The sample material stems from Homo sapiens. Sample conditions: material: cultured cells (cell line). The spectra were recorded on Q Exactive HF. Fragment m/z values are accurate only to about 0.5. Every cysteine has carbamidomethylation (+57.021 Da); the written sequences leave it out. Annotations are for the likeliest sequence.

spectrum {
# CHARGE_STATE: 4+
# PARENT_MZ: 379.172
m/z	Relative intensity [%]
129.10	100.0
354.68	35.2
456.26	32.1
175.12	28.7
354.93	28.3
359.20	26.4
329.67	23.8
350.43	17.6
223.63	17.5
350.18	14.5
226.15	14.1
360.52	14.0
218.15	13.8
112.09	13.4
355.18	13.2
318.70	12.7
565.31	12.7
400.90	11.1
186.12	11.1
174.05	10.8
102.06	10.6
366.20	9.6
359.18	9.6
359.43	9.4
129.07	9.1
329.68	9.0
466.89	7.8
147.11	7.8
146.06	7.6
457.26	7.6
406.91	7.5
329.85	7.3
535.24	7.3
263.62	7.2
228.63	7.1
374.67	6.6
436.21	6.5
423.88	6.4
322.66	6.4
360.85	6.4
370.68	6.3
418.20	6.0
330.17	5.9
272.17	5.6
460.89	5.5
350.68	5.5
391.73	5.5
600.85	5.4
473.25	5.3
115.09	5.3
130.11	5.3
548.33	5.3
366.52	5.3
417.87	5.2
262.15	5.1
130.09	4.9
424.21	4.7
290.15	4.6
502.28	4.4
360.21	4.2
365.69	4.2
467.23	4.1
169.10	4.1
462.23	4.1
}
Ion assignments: -
Call: no reliable match
Measured neutral mass: 1512.659 Da